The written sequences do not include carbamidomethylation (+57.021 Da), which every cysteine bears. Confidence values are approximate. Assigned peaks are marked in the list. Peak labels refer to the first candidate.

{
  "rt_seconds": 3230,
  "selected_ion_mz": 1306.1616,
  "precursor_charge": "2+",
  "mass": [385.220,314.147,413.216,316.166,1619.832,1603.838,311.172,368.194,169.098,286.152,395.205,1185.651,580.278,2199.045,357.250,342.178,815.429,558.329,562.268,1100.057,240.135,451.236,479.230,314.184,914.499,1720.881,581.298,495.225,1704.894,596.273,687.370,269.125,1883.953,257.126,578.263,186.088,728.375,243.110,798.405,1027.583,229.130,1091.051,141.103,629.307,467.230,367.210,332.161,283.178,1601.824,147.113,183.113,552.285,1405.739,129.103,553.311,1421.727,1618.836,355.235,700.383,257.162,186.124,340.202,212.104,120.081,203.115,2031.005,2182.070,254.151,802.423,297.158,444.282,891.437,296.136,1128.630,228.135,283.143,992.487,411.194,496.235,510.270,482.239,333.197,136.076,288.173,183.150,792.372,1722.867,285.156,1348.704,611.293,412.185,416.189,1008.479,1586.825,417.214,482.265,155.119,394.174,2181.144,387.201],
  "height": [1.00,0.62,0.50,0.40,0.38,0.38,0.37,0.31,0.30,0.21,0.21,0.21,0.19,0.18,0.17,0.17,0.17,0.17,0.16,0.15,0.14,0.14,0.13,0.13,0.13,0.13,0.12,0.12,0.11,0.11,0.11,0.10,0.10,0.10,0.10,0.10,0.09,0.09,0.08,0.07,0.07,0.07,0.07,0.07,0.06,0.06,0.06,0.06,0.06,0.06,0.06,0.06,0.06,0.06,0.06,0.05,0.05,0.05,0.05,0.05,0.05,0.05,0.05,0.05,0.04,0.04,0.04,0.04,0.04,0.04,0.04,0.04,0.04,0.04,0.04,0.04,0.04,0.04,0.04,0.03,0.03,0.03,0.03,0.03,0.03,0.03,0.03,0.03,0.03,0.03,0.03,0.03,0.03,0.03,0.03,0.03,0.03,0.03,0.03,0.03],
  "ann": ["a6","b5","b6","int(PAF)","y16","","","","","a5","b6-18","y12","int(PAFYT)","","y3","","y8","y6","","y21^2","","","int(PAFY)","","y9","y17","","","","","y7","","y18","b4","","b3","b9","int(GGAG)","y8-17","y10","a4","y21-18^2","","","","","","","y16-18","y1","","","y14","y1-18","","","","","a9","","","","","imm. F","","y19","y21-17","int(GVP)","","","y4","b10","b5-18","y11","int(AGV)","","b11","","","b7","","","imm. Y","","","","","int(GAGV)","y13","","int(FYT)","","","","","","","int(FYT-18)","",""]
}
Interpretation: AGGAGVPAFYTP(ox)TGYGTLVQEGGSPIK (70%)

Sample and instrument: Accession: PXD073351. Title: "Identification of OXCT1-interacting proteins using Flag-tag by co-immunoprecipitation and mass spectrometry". Sample species: Homo sapiens. Sample conditions: strain: Huh7; material: cells; extract: Flag immunoprecipitate, in-gel trypsin digest. Digestion: trypsin. Tandem mass spectra were obtained on Q Exactive HF-X by means of HCD fragmentation.